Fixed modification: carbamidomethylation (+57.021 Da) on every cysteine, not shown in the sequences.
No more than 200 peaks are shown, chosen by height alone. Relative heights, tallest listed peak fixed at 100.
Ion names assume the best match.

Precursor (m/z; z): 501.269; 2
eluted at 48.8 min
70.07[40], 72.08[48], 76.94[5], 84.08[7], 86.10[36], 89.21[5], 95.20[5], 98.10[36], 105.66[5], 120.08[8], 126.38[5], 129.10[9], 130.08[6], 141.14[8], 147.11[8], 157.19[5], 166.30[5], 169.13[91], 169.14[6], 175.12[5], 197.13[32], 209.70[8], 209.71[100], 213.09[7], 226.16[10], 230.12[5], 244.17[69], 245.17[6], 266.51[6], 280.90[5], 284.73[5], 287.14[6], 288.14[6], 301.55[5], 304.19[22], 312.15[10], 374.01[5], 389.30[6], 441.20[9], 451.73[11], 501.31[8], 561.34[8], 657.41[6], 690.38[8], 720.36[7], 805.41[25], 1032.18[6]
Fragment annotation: {"147.11": "y1", "244.17": "y2", "561.34": "y5", "690.38": "y6", "805.41": "y7", "197.13": "b2", "312.15": "b3", "441.20": "b4", "129.10": "y1-H2O", "226.16": "y2-H2O", "98.10": "a1", "169.13": "a2", "70.07": "P immonium", "72.08": "V immonium", "84.08": "K-NH3 immonium", "86.10": "L/I immonium", "120.08": "F immonium", "245.17": "y2 13C"}
Rank 1: (+26.02)-VADELGFPK
Probability correct: 85%
Not ruled out: nothing close
Monoisotopic mass: 1000.5229 Da
Intensity explained: 62%
Bond coverage: 5 of 8
Organism: Synechocystis sp.
Neutral mass: 1000.523 Da
Order taken from the database: V1-A2, L5-F7

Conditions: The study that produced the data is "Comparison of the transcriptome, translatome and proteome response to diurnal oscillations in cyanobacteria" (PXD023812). The specimen is from Synechocystis sp. PCC 6803 substr. GT-I. Sample conditions: strain: PCC 6803 substrain GT-I; material: cells; medium: BG-11; setting: turbidostat photobioreactor, artificial day-night light regime, 7% CO2. The protease here was trypsin. Instrument used: Q Exactive HF. Fragmentation used: HCD.